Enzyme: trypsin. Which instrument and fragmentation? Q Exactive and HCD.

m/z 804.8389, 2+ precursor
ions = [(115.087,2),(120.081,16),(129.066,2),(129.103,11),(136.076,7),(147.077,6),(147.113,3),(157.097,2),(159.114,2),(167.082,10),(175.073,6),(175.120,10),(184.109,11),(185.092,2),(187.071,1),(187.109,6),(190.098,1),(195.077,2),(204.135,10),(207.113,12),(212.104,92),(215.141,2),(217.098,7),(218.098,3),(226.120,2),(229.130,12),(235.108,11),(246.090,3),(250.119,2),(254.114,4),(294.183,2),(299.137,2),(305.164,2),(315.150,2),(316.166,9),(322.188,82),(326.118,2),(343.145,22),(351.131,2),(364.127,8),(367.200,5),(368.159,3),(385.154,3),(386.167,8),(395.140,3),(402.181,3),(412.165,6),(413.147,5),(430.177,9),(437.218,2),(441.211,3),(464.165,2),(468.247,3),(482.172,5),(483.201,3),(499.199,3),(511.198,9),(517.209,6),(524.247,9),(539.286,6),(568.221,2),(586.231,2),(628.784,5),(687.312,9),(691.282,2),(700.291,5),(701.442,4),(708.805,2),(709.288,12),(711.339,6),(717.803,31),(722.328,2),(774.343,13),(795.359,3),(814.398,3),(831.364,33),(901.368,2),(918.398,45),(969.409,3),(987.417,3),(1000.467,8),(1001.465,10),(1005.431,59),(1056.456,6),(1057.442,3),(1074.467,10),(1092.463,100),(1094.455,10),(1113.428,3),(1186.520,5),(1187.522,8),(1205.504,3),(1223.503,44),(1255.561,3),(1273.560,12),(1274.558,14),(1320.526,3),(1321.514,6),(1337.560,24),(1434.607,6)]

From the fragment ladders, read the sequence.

The precursor ion at m/z 804.8389 carries charge 2+, so its neutral mass is 1607.663 Da.

y series from the C-terminal end, starting value H2O + H+ (19.018):
y1 175.120: +156.102 = R
y2 322.188: +147.068 = F
y3 437.218: +115.030 = D
y4 524.247: +87.029 = S
y5 687.312: +163.065 = Y
y6 774.343: +87.031 = S
y7 831.364: +57.021 = G
y8 918.398: +87.034 = S
y9 1005.431: +87.033 = S
y10 1092.463: +87.032 = S
y11 1223.503: +131.040 = M
y13 1434.607: +211.104 = perhaps N + P (order unknown)
End of the y ladder to MH+: 174.06 = perhaps A + C, or S + S (order unknown)

Take a proton (1.007) as the start and read the b series from the N-terminus:
b2 175.073: +174.066 = perhaps A + C, or S + S (order unknown)
b4 386.167: +211.094 = perhaps N + P (order unknown)
b5 517.209: +131.042 = M

Partial sequence: [174.066 Da][211.094 Da]MSSSGSYSDFR.

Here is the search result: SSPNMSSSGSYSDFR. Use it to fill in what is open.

174.066 = SS (calculated 174.064)
211.094 = PN (calculated 211.096)
Its calculated mass is 1607.652 Da, and the precursor gives 1607.663.

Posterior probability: 0.99
Peaks accounted for: y_10+ = 1092.463 | int PN = 212.104 | y_2+ = 322.188 | y_9+ = 1005.431 | y_8+ = 918.398 | y_11+ = 1223.503 | y_7+ = 831.364 | y_13++ = 717.803 | int PNM = 343.145 | Imm-F = 120.081 | y_6+ = 774.343 | y_13-NH3++ = 709.288 | int PN-CO = 184.109 | y_1+ = 175.120 | int SP-H2O = 167.082 | y_5+ = 687.312 | y_4+ = 524.247 | int SPNM = 430.177 | b_4+ = 386.167 | Imm-Y = 136.076 | y_13+ = 1434.607 | b_5+ = 517.209 | b_2+ = 175.073 | a_2+ = 147.077 | b_3-H2O+ = 254.114 | b_4-H2O+ = 368.159 | int NM = 246.090 | b_5-H2O+ = 499.199 | y_9-H2O+ = 987.417 | y_11-H2O+ = 1205.504 | y_12-NH3+ = 1320.526 | int NM-CO = 218.098 | y_3+ = 437.218 | int SPN = 299.137 | b_6-H2O+ = 586.231 | y_8-NH3+ = 901.368 | y_13-H2O++ = 708.805 | y_2-NH3+ = 305.164 | int SP = 185.092 | int SP-CO = 157.097